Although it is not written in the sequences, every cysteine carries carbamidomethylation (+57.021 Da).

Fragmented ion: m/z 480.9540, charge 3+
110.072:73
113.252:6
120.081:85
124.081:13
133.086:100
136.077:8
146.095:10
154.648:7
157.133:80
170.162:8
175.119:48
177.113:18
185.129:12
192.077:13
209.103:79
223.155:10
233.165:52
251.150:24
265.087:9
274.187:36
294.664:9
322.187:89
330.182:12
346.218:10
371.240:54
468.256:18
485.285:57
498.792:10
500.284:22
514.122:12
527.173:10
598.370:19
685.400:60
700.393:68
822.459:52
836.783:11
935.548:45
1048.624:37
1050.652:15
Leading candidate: AIAHLIHSLNPVR
Est. probability: 0.99
Other contenders: -
Formula: C65H109N21O16
Error: +2.8 ppm
Explained intensity: 61%
From protein: Probable serine carboxypeptidase CPVL (CPVL, Q9H3G5)
Species: Homo sapiens
Precursor neutral mass: 1439.840 Da
Stretches of unproven order: A1-I2, A3-H4
Marked peaks: 110.072 -> Imm-H, 157.133 -> a2, 175.119 -> y1, 185.129 -> b2, 209.103 -> AH internal, 223.155 -> HL-CO internal, 251.150 -> HL internal, 274.187 -> y2, 322.187 -> IAH internal, 371.240 -> y3, 468.256 -> y4-NH3, 485.285 -> y4, 598.370 -> y5, 685.400 -> y6, 822.459 -> y7, 935.548 -> y8, 1048.624 -> y9

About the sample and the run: The sample was prepared from Homo sapiens. The fragments were produced by HCD.